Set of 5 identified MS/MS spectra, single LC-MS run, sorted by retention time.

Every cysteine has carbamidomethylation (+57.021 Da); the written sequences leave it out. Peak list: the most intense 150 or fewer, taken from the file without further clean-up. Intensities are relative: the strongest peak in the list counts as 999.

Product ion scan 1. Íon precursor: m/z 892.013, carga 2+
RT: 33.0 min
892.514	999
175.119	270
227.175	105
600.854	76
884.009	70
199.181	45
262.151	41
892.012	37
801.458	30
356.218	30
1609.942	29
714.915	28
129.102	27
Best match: ILELDKNRNNVVLSR, probability 90%
Chemical formula: C76H135N25O24
Peak annotations:
175.12  y1
199.18  a2
227.18  b2
262.15  y2
356.22  b3
801.46  y7
892.01  precursor++

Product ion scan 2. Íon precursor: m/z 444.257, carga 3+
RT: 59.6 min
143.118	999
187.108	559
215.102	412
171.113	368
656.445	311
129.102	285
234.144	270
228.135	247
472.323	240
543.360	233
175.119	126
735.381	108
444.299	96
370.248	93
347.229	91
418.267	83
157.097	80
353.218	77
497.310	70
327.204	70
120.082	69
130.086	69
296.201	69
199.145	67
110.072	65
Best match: GLAGVVVDTTAISK, probability 90%
Chemical formula: C58H103N15O20
Peak annotations:
129.10  y1-H2O
130.09  y1-NH3
143.12  a2
157.10  int GV
171.11  b2
187.11  int VD-CO
199.15  int VV
215.10  int VD
228.14  int AGV
234.14  y2
327.20  int AGVV
347.23  y3
418.27  y4
497.31  b6
735.38  y7

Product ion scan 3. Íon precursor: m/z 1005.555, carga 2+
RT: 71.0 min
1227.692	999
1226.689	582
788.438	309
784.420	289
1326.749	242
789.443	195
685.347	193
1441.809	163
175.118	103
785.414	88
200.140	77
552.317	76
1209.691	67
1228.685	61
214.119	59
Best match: KAEQLDVPILDHVYITR, probability 90%
Chemical formula: C91H148N24O27
Peak annotations:
175.12  y1
200.14  b2
552.32  y4
685.35  b6
784.42  b7
788.44  y6
789.44  y6 isotope
1226.69  y10

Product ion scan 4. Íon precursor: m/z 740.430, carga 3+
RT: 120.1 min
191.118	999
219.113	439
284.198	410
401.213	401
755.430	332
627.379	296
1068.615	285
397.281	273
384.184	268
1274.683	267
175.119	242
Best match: LGILVALERADEALQLLPER, probability 90%
Chemical formula: C99H171N27O30
Peak annotations:
175.12  y1
284.20  b3
384.18  y3-NH3
397.28  b4
401.21  y3
627.38  y5
755.43  y6
1068.62  y9

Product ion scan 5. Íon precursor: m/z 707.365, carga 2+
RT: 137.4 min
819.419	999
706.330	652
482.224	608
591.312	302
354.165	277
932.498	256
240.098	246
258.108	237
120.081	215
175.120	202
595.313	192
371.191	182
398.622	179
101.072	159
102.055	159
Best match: (pyro)-QLEQLLDSLSER, probability 90%
Chemical formula: C60H100N16O23
Peak annotations:
101.07  immonium Q
102.06  immonium E
175.12  y1
240.10  int EQ-H2O
258.11  int EQ
354.17  b3
371.19  int LEQ
482.22  b4
591.31  y5
595.31  b5
819.42  y7
932.50  y8

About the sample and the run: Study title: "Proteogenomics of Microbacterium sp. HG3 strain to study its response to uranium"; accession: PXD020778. The sample under study is from Microbacterium sp. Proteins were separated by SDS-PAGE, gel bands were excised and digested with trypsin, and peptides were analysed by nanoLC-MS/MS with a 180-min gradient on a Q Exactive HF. The sample: strain: HG3. Peptides were generated by digestion with trypsin. Data acquired on Q Exactive HF.